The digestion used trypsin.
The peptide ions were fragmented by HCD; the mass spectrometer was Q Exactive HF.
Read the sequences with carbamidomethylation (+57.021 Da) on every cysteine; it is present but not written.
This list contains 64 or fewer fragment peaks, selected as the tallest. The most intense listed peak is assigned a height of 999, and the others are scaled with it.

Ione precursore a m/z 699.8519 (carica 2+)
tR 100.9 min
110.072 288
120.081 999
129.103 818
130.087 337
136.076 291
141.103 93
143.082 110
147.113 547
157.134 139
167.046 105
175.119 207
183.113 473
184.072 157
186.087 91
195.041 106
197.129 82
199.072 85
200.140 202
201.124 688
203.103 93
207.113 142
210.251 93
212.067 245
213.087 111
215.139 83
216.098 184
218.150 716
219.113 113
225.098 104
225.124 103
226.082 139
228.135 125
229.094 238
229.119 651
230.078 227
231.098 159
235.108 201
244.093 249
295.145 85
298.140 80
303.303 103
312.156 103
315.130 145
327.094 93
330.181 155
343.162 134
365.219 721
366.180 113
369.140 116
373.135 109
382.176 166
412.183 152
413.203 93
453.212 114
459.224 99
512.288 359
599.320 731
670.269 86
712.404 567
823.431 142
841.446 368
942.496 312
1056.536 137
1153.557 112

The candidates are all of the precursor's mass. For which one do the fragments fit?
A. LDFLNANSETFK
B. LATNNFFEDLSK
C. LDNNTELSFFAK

Pick C, LDNNTELSFFAK.

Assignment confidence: 0.99
Assigned peaks:
y1 +K	147.113
y2 +A	218.150
y3 +F	365.219
y4 +F	512.288
y5 +S	599.320
y6 +L	712.404
y7 +E	841.446
y8 +T	942.496
y9 +N	1056.536
b2 +LD	229.119
b3 +N	343.162
y1-18	129.103
y1-17	130.087
y2-18	200.140
y7-18	823.431
y10-17	1153.557
b6-17	670.269
a2	201.124
internal TE-28	203.103
internal SF-28	207.113
internal TE-18	213.087
internal NT	216.098
internal FA	219.113
internal NN	229.094
internal DN	230.078
internal TE	231.098
internal SF	235.108
internal FF	295.145
internal FFA	366.180
internal SFF	382.176
internal SFFA	453.212
imm. F	120.081